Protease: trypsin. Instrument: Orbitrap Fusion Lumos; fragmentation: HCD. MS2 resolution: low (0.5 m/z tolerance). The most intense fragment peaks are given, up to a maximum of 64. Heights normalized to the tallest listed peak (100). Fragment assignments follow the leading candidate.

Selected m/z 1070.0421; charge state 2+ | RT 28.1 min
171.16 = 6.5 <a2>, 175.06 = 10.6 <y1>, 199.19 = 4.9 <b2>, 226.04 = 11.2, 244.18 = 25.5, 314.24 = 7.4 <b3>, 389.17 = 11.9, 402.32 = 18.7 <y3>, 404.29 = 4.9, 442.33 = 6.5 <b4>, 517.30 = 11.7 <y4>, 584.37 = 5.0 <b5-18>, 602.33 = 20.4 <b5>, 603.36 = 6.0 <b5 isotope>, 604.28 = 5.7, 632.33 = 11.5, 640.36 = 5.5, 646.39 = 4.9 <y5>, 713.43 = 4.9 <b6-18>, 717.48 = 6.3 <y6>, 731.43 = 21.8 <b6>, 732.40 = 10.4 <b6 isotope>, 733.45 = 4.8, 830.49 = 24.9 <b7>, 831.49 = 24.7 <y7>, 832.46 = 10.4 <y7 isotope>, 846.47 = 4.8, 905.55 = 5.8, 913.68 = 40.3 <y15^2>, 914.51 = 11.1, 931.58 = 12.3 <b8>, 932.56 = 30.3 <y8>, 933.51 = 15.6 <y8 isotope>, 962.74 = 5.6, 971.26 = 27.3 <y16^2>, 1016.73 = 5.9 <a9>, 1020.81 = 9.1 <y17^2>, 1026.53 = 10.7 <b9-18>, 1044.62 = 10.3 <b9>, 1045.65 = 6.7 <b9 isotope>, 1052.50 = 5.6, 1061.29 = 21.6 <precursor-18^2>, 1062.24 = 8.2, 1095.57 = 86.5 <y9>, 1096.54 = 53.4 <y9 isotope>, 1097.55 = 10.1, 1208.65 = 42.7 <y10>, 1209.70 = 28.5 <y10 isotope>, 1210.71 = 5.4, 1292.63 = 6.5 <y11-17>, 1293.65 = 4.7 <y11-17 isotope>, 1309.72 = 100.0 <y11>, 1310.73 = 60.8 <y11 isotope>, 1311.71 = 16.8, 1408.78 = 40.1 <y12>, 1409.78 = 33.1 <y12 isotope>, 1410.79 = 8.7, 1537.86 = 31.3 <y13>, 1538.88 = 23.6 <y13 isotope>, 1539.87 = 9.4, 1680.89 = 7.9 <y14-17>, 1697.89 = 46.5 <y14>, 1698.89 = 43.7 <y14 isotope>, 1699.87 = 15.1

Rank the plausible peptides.
VVDKC[+57.0215]EVTIYTNAEDVKR
ID confidence: high, 99%
Other possibilities: nothing close